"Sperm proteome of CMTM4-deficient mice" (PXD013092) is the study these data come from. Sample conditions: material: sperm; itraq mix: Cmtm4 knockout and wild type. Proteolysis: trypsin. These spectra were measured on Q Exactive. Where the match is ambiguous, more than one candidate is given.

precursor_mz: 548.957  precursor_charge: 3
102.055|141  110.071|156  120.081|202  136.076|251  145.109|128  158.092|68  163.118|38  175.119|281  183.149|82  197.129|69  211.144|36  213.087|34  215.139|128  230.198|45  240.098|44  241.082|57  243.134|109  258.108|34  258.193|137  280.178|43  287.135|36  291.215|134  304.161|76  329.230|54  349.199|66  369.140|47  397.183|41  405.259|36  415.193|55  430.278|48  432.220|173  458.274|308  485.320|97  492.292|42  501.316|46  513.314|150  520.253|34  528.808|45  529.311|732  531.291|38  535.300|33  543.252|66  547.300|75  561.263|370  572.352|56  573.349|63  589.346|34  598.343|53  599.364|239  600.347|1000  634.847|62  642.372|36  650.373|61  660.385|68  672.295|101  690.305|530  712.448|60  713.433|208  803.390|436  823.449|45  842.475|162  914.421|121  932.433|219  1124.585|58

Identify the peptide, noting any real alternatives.
1. [iTRAQ4plex]-LAEAALELEEQER [0.99]

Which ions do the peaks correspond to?
- y1, 175.119
- y2, 304.161
- y3, 432.220
- y4, 561.263
- y5, 690.305
- y6, 803.390
- y7, 932.433
- b1, 258.193
- b2, 329.230
- b3, 458.274
- b4, 529.311
- b5, 600.347
- b6, 713.433
- b7, 842.475
- y1-NH3, 158.092
- y2-NH3, 287.135
- y3-NH3, 415.193
- y4-H2O, 543.252
- y5-H2O, 672.295
- y7-H2O, 914.421
- a1, 230.198
- a3, 430.278
- a4, 501.316
- a5, 572.352
- LE-CO internal, 215.139
- EQ-H2O internal, 240.098
- LE internal, 243.134
- EQ internal, 258.108
- E immonium, 102.055
- whole tag, 145.109